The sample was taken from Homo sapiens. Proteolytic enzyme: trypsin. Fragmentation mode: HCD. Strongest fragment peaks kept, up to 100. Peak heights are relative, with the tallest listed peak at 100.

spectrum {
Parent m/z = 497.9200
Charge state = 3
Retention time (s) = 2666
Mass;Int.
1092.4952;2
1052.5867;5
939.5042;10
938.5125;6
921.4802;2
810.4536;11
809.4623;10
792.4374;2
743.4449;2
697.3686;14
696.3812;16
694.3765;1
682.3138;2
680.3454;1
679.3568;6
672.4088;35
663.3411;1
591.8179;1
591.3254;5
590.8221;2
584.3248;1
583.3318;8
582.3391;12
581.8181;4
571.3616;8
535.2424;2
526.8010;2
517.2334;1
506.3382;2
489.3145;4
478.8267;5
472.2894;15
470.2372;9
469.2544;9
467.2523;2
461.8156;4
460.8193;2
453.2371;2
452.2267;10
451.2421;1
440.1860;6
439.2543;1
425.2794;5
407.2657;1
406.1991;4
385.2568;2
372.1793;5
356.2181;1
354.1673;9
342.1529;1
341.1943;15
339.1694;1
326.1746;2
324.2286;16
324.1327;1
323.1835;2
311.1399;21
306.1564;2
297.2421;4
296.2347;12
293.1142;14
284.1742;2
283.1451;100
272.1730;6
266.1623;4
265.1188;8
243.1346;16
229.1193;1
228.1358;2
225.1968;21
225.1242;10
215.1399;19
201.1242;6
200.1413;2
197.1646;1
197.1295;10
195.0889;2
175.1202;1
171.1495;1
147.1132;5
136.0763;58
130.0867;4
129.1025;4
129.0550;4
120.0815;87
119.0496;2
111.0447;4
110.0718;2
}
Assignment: FYELELN[Deamidated]IQGHK
Conf.: probable
Molecular formula: C69H102N16O21; Mass error: -1.6 ppm; Matched intensity: 66%; Source protein: Ubiquitin carboxyl-terminal hydrolase 48 (USP48, Q86UV5); Location: 236-247; Organism: Homo sapiens; Stretches of unproven order: F1-Y2
Peak labels: 110.07 Imm-H | 120.08 Imm-F | 129.10 y(1)-H2O | 130.09 y(1)-NH3 | 136.08 Imm-Y | 147.11 y(1) | 195.09 GH internal | 201.12 LN[Deamidated]-CO internal | 215.14 EL-CO internal | 225.12 EL-H2O internal | 229.12 LN[Deamidated] internal | 243.13 EL internal | 265.12 YE-CO internal | 266.16 y(2)-H2O | 283.15 a(2) | 284.17 y(2) | 293.11 YE internal | 311.14 b(2) | 323.18 y(3)-H2O | 341.19 y(3) | 354.17 ELE-H2O internal | 356.22 LEL internal | 372.18 ELE internal | 406.20 YEL internal | 440.19 b(3) | 451.24 y(4)-H2O | 452.23 y(4)-NH3 | 469.25 y(4) | 526.80 y(9) 2+ | 535.24 YELE internal | 582.34 y(5) | 591.33 y(10) 2+ | 680.35 y(6)-NH3 | 682.31 b(5) | 697.37 y(6) | 810.45 y(7) | 921.48 y(8)-H2O | 939.50 y(8) | 1052.59 y(9)